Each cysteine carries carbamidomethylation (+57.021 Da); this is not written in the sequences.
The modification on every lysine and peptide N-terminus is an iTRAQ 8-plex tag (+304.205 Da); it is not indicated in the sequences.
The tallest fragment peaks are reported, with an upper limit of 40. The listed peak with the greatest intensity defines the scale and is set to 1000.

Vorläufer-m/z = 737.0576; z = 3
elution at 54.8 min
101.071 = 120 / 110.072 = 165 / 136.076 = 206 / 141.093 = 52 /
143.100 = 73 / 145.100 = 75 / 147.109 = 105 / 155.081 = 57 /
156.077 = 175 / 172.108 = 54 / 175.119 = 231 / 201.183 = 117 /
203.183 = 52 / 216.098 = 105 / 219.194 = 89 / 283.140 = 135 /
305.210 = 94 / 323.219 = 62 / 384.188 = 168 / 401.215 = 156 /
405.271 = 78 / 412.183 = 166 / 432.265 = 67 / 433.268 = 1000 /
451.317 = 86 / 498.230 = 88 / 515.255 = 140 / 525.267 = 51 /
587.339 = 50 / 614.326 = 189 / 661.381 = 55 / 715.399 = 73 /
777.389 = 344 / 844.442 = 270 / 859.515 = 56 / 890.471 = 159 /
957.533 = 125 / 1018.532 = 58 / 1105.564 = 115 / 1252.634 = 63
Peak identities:
175.119 → y1 +R
401.215 → y3 +PE
515.255 → y4 +N
614.326 → y5 +V
777.389 → y6 +Y
890.471 → y7 +L
1018.532 → y8 +Q
1105.564 → y9 +S
1252.634 → y10 +F
433.268 → b1 +Q
587.339 → b3 +PG
715.399 → b4 +Q
844.442 → b5 +E
957.533 → b6 +L
384.188 → y3-NH3
498.230 → y4-NH3
405.271 → a1
155.081 → internal PG
216.098 → internal SQ
283.140 → internal PGQ
412.183 → internal PGQE
525.267 → internal PGQEL
101.071 → Imm-Q
136.076 → Imm-Y
Shortlist:
* QPGQELFSQLYVNPER, 99%
Share of listed intensity explained: 75% | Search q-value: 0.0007 | Precursor neutral mass: 2208.151 Da | Order not shown by the fragments: P2-G3, P14-E15

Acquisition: The biological material was derived from Prorocentrum donghaiense. Recorded for this sample: material: cells; medium: K medium in filtered seawater (30 psu); itraq mix: 19, 22, 25 and 28 °C, two biological replicates each. Digestion: trypsin. MS/MS on Q Exactive, fragmentation by HCD.